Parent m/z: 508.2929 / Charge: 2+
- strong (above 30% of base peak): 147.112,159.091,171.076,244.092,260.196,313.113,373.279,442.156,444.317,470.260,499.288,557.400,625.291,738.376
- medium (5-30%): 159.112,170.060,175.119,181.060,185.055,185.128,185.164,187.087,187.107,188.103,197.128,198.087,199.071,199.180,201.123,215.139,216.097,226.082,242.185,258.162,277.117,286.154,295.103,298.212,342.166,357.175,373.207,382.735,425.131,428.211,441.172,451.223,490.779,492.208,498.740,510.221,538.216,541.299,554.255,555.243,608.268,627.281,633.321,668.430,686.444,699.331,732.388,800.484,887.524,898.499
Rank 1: QSNELALLK
Chance of being right: 99%
Also possible: none
Modifications: none; Elemental formula: C44H78N12O15; Calculated monoisotopic mass: 1014.5710 Da; Mass error: +0.3 ppm; Cleavages seen: 8 of 8; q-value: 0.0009; From protein: Ribosome-binding protein 1 (Rrbp1, A0A8I6A1S1); Location: 1294-1302; Organism: Rattus norvegicus; Residues whose order the peaks leave open: none
Fragment annotation: 147.112 y1, 625.291 b6-H2O, 260.196 y2, 444.317 y4, 499.288 prec-H2O++, 738.376 b7-H2O, 557.400 y5, 373.279 y3, 442.156 b4-NH3, 313.113 b3-NH3, 244.092 internal NE, 686.444 y6, 554.255 b5-H2O, 887.524 y8, 441.172 b4-H2O, 199.071 b2-NH3, 298.212 internal LAL, 198.087 b2-H2O, 555.243 b5-NH3, 800.484 y7, 668.430 y6-H2O, 357.175 internal NEL, 216.097 b2, 428.211 internal NELA, 242.185 y2-H2O, 226.082 internal NE-H2O, 188.103 a2, 185.128 internal LA

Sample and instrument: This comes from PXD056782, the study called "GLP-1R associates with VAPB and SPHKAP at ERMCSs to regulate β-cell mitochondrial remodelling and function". Sampled organism(s): Rattus norvegicus. Digested with trypsin. Which instrument and fragmentation? Q Exactive and HCD.